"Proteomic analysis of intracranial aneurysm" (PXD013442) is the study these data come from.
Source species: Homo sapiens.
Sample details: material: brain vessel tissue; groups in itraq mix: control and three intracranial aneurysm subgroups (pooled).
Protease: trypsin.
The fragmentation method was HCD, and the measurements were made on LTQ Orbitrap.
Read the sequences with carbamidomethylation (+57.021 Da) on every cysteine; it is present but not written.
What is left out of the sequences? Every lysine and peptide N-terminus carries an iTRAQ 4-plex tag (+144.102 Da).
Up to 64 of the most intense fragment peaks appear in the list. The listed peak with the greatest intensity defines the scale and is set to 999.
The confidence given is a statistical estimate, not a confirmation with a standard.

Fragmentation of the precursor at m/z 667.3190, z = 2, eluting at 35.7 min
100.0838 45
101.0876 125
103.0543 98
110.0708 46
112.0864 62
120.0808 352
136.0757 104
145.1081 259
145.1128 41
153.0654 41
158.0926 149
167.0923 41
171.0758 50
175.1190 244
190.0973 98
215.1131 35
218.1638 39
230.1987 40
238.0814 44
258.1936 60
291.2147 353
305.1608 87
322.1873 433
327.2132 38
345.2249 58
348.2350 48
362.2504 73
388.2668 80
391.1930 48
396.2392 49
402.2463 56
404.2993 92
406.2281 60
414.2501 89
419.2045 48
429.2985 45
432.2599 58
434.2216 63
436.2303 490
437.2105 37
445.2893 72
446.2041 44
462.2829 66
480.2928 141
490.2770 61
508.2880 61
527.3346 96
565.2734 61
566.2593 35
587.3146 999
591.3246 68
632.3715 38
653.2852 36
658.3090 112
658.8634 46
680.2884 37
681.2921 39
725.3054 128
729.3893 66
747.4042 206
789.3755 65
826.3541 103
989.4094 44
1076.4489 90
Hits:
1. LSYTCEGGFR - secure, 99%
Elemental formula: C55[13C]3H88N15[15N]O18S; Precursor mass error: -1.5 ppm; Share of listed intensity explained: 47%; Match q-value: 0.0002; From protein: Complement factor H (CFH, P08603); Taxon: Homo sapiens; Measured neutral mass: 1332.623 Da; Stretches of unproven order: none
Annotated peaks:
| m/z | ion |
|---|---|
| 112.0864 | imm R-NH3 |
| 120.0808 | imm F |
| 136.0757 | imm Y |
| 145.1081 | cleaved tag |
| 158.0926 | y1-NH3 |
| 175.1190 | y1 |
| 230.1987 | a1 |
| 258.1936 | b1 |
| 305.1608 | y2-NH3 |
| 322.1873 | y2 |
| 327.2132 | b2-H2O |
| 345.2249 | b2 |
| 419.2045 | y4-NH3 |
| 436.2303 | y4 |
| 480.2928 | a3 |
| 490.2770 | b3-H2O |
| 508.2880 | b3 |
| 565.2734 | y5 |
| 591.3246 | b4-H2O |
| 658.3090 | p-H2O^2 |
| 725.3054 | y6 |
| 826.3541 | y7 |
| 989.4094 | y8 |
| 1076.4489 | y9 |